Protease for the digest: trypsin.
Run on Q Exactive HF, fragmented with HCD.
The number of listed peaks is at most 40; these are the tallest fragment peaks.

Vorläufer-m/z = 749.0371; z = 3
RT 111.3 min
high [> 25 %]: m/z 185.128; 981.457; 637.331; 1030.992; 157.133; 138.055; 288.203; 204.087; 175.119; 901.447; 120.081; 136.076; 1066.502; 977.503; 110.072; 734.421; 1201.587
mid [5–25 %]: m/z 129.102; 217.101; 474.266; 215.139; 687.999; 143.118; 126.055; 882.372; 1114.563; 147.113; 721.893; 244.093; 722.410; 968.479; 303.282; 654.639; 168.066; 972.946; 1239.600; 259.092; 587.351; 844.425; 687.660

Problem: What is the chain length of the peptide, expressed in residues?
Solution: Residues: 19.

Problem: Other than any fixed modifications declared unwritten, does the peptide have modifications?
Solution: Yes, this peptide carries carbamidomethylation on C4.

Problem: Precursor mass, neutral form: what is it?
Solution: From (m/z − 1.00728) × 3 we get 2244.089 Da.

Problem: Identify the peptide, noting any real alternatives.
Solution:
#1 IAVC(cam)DEDKLSHNEFIGEIR | 99%

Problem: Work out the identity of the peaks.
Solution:
185.128,b2
981.457,y16(2+)
1030.992,y17(2+)
157.133,a2
288.203,y2
175.119,y1
901.447,y15(2+)
120.081,imm(F)
1066.502,y18(2+)
977.503,y8
110.072,imm(H)
734.421,y6
1201.587,y10
474.266,y4
687.999,y17(3+) iso1
1114.563,y9
721.893,y12(2+)
244.093,NE internal
654.639,y16(3+)
972.946,y16-NH3(2+)
587.351,y5
687.660,y17(3+)